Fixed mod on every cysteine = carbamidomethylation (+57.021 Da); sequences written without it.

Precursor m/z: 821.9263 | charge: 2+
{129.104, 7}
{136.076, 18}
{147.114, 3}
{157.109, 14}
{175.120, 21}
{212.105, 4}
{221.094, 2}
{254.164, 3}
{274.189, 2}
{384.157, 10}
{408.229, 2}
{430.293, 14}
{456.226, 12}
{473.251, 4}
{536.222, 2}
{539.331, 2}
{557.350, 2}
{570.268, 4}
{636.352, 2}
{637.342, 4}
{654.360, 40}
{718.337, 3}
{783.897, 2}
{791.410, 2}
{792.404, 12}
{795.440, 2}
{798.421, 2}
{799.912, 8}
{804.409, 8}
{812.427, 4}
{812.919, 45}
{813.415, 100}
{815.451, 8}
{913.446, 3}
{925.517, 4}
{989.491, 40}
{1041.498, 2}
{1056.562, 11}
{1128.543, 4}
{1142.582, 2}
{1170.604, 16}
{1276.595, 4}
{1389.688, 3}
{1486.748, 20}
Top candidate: RPITADSALMNPNSR
Estimated confidence: secure
Chemical formula: C67H115N23O23S | Mass error: +7.5 ppm | Bonds covered: 10 of 14 | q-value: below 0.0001 | Order taken from the database: T4-A5, S7-A8, P12-S14
Fragment assignments:
{129.104, 7} ?
{136.076, 18} ?
{147.114, 3} ?
{157.109, 14} y1-H2O+
{175.120, 21} y1+
{212.105, 4} internal-NP
{221.094, 2} ?
{254.164, 3} b2+
{274.189, 2} ?
{384.157, 10} ?
{408.229, 2} ?
{430.293, 14} ?
{456.226, 12} y4-NH3+
{473.251, 4} y4+
{536.222, 2} ?
{539.331, 2} b5+
{557.350, 2} ?
{570.268, 4} y5-NH3+
{636.352, 2} b6-H2O+
{637.342, 4} b6-NH3+
{654.360, 40} b6+
{718.337, 3} y6+
{783.897, 2} ?
{791.410, 2} ?
{792.404, 12} ?
{795.440, 2} ?
{798.421, 2} ?
{799.912, 8} ?
{804.409, 8} ?
{812.427, 4} b8+
{812.919, 45} p-H2O++
{813.415, 100} p-NH3++
{815.451, 8} ?
{913.446, 3} ?
{925.517, 4} b9+
{989.491, 40} y9+
{1041.498, 2} ?
{1056.562, 11} b10+
{1128.543, 4} ?
{1142.582, 2} ?
{1170.604, 16} b11+
{1276.595, 4} y12+
{1389.688, 3} y13+
{1486.748, 20} y14+

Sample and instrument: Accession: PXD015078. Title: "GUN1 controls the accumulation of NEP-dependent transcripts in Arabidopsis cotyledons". Organism(s): Arabidopsis thaliana. The sample: strain: Col-0; genotype: wild type; material: seedlings (cotyledons); treatment: lincomycin; time: 6 days after sowing; extract: soluble protein fraction. Protease: trypsin. The measurements were made on Q Exactive.